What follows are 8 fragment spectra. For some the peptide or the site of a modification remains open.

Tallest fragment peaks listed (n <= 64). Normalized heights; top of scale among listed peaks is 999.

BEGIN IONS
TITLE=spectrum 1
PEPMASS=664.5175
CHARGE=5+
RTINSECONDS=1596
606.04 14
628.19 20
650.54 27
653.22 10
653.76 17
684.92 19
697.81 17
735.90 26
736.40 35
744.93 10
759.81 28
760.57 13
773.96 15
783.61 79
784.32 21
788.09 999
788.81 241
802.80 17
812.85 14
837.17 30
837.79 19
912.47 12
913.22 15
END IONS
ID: AVGDKLPECEADDGCPKPPEIAHGYVEHSVR (prob. 90%)
Marked peaks:
  759.81 y21^3+
  837.17 y23^3+

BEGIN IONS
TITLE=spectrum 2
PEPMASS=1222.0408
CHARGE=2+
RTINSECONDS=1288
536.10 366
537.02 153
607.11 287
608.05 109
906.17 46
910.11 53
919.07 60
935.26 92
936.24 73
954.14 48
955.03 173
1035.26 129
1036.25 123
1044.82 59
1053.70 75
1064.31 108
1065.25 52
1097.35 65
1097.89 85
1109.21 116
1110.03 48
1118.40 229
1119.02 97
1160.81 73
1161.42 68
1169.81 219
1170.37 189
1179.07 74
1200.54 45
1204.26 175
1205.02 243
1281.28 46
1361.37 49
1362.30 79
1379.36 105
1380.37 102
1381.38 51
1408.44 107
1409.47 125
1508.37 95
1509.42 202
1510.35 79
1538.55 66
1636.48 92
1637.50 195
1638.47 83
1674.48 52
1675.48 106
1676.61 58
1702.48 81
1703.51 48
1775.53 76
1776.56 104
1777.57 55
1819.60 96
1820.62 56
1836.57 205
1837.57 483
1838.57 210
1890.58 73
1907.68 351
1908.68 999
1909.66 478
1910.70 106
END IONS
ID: SYSCQVTHEGSTVEKTVAPTECS (prob. 99%)
Marked peaks:
  536.10 y5
  537.02 y5 M+1
  607.11 y6
  608.05 y6 M+1
  906.17 b8
  935.26 y9
  1035.26 b9
  1064.31 y10
  1065.25 y10 M+1
  1097.35 y21^2+
  1161.42 b11-H2O
  1361.37 b13-H2O
  1362.30 b13-NH3
  1379.36 b13
  1380.37 b13 M+1
  1408.44 y14
  1508.37 b14
  1636.48 b15
  1674.48 y16
  1775.53 y17
  1776.56 y17 M+1
  1819.60 b17-NH3
  1820.62 b17-NH3 M+1
  1836.57 b17
  1890.58 b18-NH3
  1907.68 b18

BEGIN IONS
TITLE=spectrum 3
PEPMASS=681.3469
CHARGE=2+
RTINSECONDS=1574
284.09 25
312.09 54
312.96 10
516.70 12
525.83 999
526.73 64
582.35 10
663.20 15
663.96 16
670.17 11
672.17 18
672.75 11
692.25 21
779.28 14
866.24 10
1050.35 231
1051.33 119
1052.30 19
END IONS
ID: unidentified

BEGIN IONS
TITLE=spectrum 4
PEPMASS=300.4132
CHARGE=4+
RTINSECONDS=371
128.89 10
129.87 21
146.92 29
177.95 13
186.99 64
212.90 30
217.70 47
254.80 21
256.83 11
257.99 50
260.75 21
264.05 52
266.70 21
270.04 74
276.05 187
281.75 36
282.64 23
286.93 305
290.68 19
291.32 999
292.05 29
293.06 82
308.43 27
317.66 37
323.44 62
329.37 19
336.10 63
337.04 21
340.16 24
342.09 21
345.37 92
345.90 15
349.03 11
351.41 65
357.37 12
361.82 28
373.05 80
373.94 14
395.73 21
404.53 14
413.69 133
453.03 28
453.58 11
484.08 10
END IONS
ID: VEPEKKDPEK (prob. 55%); another sequence or form (prob. 45%)
Marked peaks:
  146.92 y1
  276.05 y2
  373.05 y3
  373.94 y3 M+1
  413.69 b7^2+

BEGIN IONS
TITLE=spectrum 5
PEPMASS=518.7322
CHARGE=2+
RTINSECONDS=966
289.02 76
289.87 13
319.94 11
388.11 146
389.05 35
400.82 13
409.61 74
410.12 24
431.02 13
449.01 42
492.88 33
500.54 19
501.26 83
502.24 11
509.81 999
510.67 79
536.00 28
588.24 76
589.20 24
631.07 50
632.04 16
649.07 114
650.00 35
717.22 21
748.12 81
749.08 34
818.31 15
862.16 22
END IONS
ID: DGSEIASSDR (prob. 65%); GSGSDDTELR (prob. 5%); another sequence or form (prob. 30%)
More than one peptide fits the precursor and some of the fragments.
Marked peaks (best match):
  509.81 parent-H2O^2+
  631.07 y6-NH3
  632.04 y6-NH3 M+1
  862.16 b9

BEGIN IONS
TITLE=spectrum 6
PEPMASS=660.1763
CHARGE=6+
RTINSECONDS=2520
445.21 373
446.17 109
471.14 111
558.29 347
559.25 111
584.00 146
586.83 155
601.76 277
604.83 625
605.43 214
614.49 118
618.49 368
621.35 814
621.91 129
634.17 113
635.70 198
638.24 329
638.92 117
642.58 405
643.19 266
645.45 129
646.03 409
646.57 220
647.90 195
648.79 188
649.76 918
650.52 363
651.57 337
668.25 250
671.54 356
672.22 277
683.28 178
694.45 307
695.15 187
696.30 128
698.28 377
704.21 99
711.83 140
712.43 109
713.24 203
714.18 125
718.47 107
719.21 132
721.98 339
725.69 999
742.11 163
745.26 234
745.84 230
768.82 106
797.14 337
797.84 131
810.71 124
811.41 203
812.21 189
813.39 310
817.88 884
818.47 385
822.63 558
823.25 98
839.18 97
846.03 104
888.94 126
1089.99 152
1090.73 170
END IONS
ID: SFVHLEPMSHELPCGHTQTVQAHYILNGGTLLGLKK (prob. 90%)
Marked peaks:
  445.21 y4
  446.17 y4 M+1
  471.14 b4
  558.29 y5
  559.25 y5 M+1
  647.90 b11^2+
  671.54 y6
  713.24 b6

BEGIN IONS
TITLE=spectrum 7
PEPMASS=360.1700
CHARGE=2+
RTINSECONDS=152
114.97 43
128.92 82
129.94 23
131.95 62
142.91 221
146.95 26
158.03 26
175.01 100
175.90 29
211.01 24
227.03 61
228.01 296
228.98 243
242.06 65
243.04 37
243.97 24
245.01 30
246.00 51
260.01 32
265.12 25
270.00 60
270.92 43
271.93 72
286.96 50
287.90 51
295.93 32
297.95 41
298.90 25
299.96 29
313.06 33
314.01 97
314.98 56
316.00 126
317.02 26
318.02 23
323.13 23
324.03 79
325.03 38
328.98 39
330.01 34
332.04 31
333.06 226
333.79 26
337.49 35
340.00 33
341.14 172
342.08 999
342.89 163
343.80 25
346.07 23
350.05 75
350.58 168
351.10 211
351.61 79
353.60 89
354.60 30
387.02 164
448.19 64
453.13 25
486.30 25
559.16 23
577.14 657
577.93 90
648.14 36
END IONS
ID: AAEDSAR (prob. 80%); another sequence or form (prob. 20%)
Marked peaks:
  114.97 a2
  142.91 b2
  158.03 y1-NH3
  175.01 y1
  228.01 y2-H2O
  246.00 y2
  271.93 b3
  333.06 y3
  351.10 parent-H2O^2+
  387.02 b4
  448.19 y4
  559.16 y5-H2O
  577.14 y5
  648.14 y6

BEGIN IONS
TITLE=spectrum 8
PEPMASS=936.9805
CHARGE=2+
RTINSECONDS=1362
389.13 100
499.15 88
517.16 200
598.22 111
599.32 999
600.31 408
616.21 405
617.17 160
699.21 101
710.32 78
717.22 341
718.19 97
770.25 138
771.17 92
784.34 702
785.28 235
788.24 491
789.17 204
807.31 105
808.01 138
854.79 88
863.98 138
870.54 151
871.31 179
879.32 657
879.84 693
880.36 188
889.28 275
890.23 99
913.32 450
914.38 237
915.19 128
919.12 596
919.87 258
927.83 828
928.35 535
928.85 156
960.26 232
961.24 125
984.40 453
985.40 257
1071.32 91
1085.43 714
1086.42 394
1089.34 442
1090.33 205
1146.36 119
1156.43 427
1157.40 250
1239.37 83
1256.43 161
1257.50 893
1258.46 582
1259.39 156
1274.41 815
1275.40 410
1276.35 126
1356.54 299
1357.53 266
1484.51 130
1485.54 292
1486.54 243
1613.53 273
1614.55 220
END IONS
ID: not identified

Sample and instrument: Derived from Homo sapiens. The digest was prepared with trypsin. Spectrometer: LTQ Orbitrap Velos. Fragment masses are of low resolution, good to about 0.5 m/z.